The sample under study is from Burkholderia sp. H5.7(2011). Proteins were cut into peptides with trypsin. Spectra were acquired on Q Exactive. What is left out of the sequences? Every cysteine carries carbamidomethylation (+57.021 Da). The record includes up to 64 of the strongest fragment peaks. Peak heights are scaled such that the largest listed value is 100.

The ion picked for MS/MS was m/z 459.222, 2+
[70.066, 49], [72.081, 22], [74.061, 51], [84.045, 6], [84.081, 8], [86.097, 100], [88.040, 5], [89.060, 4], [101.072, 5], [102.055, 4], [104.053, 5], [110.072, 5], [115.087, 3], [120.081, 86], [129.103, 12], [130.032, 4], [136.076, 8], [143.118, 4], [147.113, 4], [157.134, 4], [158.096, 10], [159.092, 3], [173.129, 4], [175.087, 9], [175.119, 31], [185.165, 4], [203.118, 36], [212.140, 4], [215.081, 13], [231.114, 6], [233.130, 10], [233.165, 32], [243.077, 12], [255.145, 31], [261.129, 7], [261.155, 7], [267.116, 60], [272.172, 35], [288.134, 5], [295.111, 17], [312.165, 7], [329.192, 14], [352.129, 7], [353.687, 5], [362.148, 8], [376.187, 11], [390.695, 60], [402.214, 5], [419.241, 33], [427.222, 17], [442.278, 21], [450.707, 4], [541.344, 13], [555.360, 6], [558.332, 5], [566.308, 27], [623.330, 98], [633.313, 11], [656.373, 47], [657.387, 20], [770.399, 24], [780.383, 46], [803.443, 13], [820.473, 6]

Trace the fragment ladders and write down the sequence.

With a charge of 2+, the precursor at m/z 459.222 amounts to 916.429 Da as a neutral molecule.

y series, C-terminal residue first, counted from water plus a proton (19.018):
y1 175.119: +156.101 = R
y2 272.172: +97.053 = P
y3 419.241: +147.069 = F
y4 566.308: +147.067 = F
y5 623.330: +57.022 = G
y6 770.399: +147.069 = F
Step from the final y ion to the whole peptide (MH+): 147.04 = M(+15.99)

Reading the b ions from the N-terminus, with a proton (1.007) as the start:
b2 295.111: +294.104 = a gap (could be F + M(+15.99), or M + Y, in either order)
b3 352.129: +57.018 = G

Sequence matched: M(ox)FGFFPR (theoretical mass 916.427 Da).

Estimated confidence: confident, 99%
What each peak is: y5 at 623.330 | Imm-F at 120.081 | a2 at 267.116 | Imm-P at 70.066 | y2 at 272.172 | y3 at 419.241 | y1 at 175.119 | y2-NH3 at 255.145 | y4 at 566.308 | y6 at 770.399 | precursor-CH4SO++ at 427.222 | b2 at 295.111 | b3 at 352.129 | y5++ at 312.165 | b2-CH4SO at 231.114 | y3-NH3 at 402.214 | Imm-M at 104.053 | b3-CH4SO at 288.134 | precursor-NH3++ at 450.707
Looks chimeric with: LFDVLGPR (2+), giving y3 at 329.192 | b3 at 376.187 | y4 at 442.278 | y5 at 541.344 | y6 at 656.373 | y7 at 803.443